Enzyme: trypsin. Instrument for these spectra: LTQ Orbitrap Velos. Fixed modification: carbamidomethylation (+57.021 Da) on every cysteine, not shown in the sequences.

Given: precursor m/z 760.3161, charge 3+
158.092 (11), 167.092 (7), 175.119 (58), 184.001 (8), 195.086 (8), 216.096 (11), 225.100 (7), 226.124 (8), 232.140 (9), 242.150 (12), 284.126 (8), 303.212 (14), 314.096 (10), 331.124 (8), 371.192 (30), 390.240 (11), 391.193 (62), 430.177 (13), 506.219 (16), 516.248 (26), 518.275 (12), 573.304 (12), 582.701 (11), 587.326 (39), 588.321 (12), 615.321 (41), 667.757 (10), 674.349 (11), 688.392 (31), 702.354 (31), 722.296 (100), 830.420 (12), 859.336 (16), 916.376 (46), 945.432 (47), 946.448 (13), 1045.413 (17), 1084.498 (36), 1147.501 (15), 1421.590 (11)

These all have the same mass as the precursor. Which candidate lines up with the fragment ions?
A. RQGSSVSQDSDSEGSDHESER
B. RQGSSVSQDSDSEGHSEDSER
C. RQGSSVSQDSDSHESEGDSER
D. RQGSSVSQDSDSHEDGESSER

Best fit: B
How many b and y ions does each candidate match? 12 for A, 14 for B, 11 for C and 10 for D.

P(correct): 99%
Annotated peaks:
722.296 → y6
391.193 → y3
175.119 → y1
945.432 → b9
916.376 → y8
615.321 → b6
587.326 → a6
702.354 → b7
516.248 → b5
1045.413 → y9
506.219 → y4
1147.501 → b11
430.177 → y7(2+)
830.420 → b8
216.096 → internal SQ
158.092 → y1-NH3
667.757 → y12(2+)
195.086 → internal GH
331.124 → internal SQD
225.100 → internal HS
167.092 → internal GH-CO